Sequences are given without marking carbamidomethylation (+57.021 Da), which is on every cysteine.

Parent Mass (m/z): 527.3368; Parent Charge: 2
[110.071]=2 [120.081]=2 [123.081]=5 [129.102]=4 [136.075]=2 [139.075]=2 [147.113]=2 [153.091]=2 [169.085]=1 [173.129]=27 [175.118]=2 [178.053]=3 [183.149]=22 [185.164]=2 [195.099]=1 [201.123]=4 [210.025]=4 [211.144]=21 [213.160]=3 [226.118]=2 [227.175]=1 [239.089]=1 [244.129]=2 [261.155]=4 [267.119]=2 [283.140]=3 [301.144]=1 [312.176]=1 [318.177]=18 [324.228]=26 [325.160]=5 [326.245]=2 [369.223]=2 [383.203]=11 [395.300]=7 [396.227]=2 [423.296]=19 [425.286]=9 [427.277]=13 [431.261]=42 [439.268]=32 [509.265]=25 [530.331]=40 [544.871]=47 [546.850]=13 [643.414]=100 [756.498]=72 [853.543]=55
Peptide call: SIPLLVLGNK, probability 0.99
Matched intensity: 72% | Backbone bonds with an ion: 8 of 9 | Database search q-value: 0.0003 | Protein match: Uncharacterized protein (CHLRE_17g708250v5, A8IR89) | Protein positions: 128-137 | Protein's organism: Chlamydomonas reinhardtii
Identified fragments:
129.102: y1-18
147.113: y1
173.129: a2
183.149: int(IP-28)
185.164: int(LV-28)
201.123: b2
211.144: int(IP)
213.160: int(LV)
227.175: int(LL)
244.129: y2-17
261.155: y2
318.177: y3
324.228: int(IPL)
326.245: int(LLV)
423.296: int(PLLV)
427.277: y8^2
431.261: y4
530.331: y5
643.414: y6
756.498: y7
853.543: y8

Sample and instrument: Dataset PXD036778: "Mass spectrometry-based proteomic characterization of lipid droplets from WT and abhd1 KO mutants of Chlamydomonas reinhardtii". The sample originates from Chlamydomonas reinhardtii. Digestion enzyme: trypsin. The mass spectrometer used for acquisition was Q Exactive HF.